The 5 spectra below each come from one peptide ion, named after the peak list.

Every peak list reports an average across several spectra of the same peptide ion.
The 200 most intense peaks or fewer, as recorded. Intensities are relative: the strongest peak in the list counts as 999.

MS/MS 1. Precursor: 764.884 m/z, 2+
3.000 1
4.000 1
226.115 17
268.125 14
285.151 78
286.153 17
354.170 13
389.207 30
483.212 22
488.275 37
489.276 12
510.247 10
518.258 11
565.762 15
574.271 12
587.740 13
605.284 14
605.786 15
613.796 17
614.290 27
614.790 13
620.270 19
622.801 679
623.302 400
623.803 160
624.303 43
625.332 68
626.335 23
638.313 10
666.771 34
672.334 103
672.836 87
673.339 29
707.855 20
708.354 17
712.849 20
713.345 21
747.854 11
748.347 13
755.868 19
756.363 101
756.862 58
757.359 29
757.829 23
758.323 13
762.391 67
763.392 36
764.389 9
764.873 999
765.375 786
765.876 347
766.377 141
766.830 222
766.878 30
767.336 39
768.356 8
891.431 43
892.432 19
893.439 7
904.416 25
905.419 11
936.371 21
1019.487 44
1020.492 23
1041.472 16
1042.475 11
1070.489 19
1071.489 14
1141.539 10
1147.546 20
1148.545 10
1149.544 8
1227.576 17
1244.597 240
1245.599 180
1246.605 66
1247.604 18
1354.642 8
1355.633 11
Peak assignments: 389.21 y3, 488.28 y4, 625.33 y5, 762.39 y6, 891.43 y7, 1019.49 y8, 1147.55 y9, 574.27 y9²⁺, 1244.60 y10, 622.80 y10²⁺, 672.33 y11²⁺, 707.86 y12²⁺, 285.15 b3, 638.31 b6, 904.42 b8, 1041.47 b9, 1354.64 b12, 565.76 y9-NH3²⁺, 1227.58 y10-NH3, 613.80 y10-H2O²⁺, 614.29 y10-NH3²⁺, 268.13 b3-NH3, 755.87 precursor-H2O²⁺, 756.36 precursor-NH3²⁺, 764.87 precursor²⁺, 226.12 internal PQ, 354.17 internal PQQ, 483.21 internal PQQE, 620.27 internal PQQEH, 286.15 b3 isotope, 489.28 y4 isotope, 614.79 y10-NH3²⁺ isotope, 623.30 y10²⁺ isotope, 623.80 y10²⁺ 2nd isotope, 624.30 y10²⁺ 3rd isotope, 626.34 y5 isotope, 672.84 y11²⁺ isotope, 673.34 y11²⁺ 2nd isotope, 708.35 y12²⁺ isotope, 756.86 precursor-NH3²⁺ isotope, 757.36 precursor-NH3²⁺ 2nd isotope, 763.39 y6 isotope, 764.39 y6 2nd isotope, 765.38 precursor²⁺ isotope, 765.88 precursor²⁺ 2nd isotope, 766.38 precursor²⁺ 3rd isotope, 892.43 y7 isotope, 893.44 y7 2nd isotope, 905.42 b8 isotope, 1020.49 y8 isotope, 1042.48 b9 isotope, 1148.55 y9 isotope, 1149.54 y9 2nd isotope, 1245.60 y10 isotope, 1246.61 y10 2nd isotope, 1247.60 y10 3rd isotope, 1355.63 b12 isotope
Peptide matches: {"NAVPQQEHHVVDR": 0.99}
Residues whose order the peaks leave open: V11-D12

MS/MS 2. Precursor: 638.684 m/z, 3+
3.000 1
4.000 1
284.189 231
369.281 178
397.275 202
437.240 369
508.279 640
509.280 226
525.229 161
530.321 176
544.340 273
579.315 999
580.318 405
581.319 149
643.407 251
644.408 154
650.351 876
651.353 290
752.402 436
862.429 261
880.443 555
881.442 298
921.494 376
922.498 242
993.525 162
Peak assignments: 437.24 y3, 508.28 y4, 579.32 y5, 650.35 y6, 880.44 y8, 993.53 y9, 284.19 b3, 397.28 b4, 544.34 b5, 643.41 b6, 921.49 b8, 862.43 y8-H2O, 369.28 a4, 525.23 internal FVYD, 509.28 y4 isotope, 580.32 y5 isotope, 581.32 y5 2nd isotope, 644.41 b6 isotope, 651.35 y6 isotope, 881.44 y8 isotope, 922.50 b8 isotope
Peptide matches: {"LGLLFVYDLETAAAVYR": 0.99}
Residues whose order the peaks leave open: L1-L3, Y7-D8, E10-T11, V15-R17

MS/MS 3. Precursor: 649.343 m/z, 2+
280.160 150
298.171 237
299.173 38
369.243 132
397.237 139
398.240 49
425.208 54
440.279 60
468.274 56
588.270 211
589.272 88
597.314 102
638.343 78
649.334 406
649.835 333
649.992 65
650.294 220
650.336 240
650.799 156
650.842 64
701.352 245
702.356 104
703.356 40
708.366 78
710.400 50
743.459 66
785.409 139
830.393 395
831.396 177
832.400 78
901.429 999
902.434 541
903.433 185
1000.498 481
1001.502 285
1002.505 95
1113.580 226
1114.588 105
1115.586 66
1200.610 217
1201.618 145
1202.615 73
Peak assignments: 425.21 y3, 588.27 y4, 701.35 y5, 830.39 y6, 901.43 y7, 1000.50 y8, 1113.58 y9, 1200.61 y10, 298.17 b3, 397.24 b4, 468.27 b5, 597.31 b6, 710.40 b7, 280.16 b3-H2O, 369.24 a4, 440.28 a5, 649.33 precursor²⁺, 299.17 b3 isotope, 398.24 b4 isotope, 589.27 y4 isotope, 649.84 precursor²⁺ isotope, 650.34 precursor²⁺ 2nd isotope, 650.84 precursor²⁺ 3rd isotope, 702.36 y5 isotope, 703.36 y5 2nd isotope, 831.40 y6 isotope, 832.40 y6 2nd isotope, 902.43 y7 isotope, 903.43 y7 2nd isotope, 1001.50 y8 isotope, 1002.51 y8 2nd isotope, 1114.59 y9 isotope, 1115.59 y9 2nd isotope, 1201.62 y10 isotope, 1202.62 y10 2nd isotope
Peptide matches: {"PSLVAELYSYR": 0.99}
Protein's organism: Zea mays | Residues whose order the peaks leave open: S9-R11

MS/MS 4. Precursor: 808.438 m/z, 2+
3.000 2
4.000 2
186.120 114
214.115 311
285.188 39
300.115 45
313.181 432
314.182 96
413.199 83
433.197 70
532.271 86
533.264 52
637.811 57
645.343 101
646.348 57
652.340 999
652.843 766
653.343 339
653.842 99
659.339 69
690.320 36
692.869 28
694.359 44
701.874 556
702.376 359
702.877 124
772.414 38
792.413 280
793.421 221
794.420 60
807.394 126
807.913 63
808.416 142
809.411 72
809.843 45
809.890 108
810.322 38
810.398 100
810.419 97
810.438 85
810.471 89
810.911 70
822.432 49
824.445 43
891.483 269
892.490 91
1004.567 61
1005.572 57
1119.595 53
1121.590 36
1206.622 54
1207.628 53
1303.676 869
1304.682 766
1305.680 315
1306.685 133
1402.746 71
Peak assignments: 433.20 y3, 532.27 y4, 645.34 y5, 792.41 y6, 891.48 y7, 1004.57 y8, 1119.60 y9, 1206.62 y10, 1303.68 y11, 652.34 y11²⁺, 1402.75 y12, 701.87 y12²⁺, 214.12 b2, 313.18 b3, 824.45 b8, 692.87 y12-H2O²⁺, 186.12 a2, 285.19 a3, 300.12 internal PSD, 413.20 internal PSDL, 659.34 internal PSDLVF, 314.18 b3 isotope, 646.35 y5 isotope, 652.84 y11²⁺ isotope, 653.34 y11²⁺ 2nd isotope, 653.84 y11²⁺ 3rd isotope, 702.38 y12²⁺ isotope, 702.88 y12²⁺ 2nd isotope, 793.42 y6 isotope, 794.42 y6 2nd isotope, 892.49 y7 isotope, 1005.57 y8 isotope, 1207.63 y10 isotope, 1304.68 y11 isotope, 1305.68 y11 2nd isotope, 1306.69 y11 3rd isotope
Peptide matches: {"NVVPSDLVFIVEER": 0.99}
Residues whose order the peaks leave open: N1-V2, E12-R14

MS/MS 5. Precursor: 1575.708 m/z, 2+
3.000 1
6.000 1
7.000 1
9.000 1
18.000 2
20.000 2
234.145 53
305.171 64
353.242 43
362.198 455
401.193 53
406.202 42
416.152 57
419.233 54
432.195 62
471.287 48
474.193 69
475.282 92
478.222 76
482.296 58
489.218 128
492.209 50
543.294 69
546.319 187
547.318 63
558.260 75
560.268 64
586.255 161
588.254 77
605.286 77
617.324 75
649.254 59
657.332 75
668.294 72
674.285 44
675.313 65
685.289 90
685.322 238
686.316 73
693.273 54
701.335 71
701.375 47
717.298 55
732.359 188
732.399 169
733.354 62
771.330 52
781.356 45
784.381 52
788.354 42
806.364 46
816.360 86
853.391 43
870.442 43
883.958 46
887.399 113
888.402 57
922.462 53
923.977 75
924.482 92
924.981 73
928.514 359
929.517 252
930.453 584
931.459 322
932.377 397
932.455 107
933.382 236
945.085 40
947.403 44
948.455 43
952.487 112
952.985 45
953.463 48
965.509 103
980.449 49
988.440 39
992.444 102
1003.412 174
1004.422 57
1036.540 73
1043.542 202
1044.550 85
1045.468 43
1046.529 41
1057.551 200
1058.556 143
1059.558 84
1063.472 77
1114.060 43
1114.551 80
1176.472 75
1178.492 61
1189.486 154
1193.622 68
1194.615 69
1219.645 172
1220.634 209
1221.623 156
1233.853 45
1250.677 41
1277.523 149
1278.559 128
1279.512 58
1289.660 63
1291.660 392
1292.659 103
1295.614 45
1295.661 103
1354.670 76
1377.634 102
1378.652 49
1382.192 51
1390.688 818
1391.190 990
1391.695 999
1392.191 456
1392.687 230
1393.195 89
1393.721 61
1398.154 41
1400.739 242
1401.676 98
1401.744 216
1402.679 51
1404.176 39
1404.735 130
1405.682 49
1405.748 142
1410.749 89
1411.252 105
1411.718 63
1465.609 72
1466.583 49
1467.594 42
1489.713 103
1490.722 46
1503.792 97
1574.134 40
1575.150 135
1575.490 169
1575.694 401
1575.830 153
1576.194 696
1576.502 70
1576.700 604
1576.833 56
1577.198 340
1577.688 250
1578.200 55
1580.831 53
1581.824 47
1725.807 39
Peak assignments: 432.20 y3, 489.22 y4, 649.25 y5, 932.38 y7, 1003.41 y8, 1189.49 y9, 1465.61 y11, 416.15 b3, 586.26 b5, 685.32 b6, 816.36 b7, 887.40 b8, 1176.47 b10, 1277.52 b11, 668.29 b6-NH3, 558.26 a5, 657.33 a6, 1575.69 precursor²⁺, 686.32 b6 isotope, 888.40 b8 isotope, 933.38 y7 isotope, 1004.42 y8 isotope, 1576.19 precursor²⁺ isotope, 1576.70 precursor²⁺ 2nd isotope, 1577.20 precursor²⁺ 3rd isotope
Peptide matches: {"NWDGLVMAC[+57.0215]ETPVLVEFWAPWC[+57.0215]GPC[+57.0215]R": 0.99}
Protein's organism: Zea mays | Residues whose order the peaks leave open: N1-D3, G4-L5, C9-E10, P12-V15, E16-F17, P20-W21, P24-R26

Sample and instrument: Species sampled: Zea mays. Fragmentation was done with CID.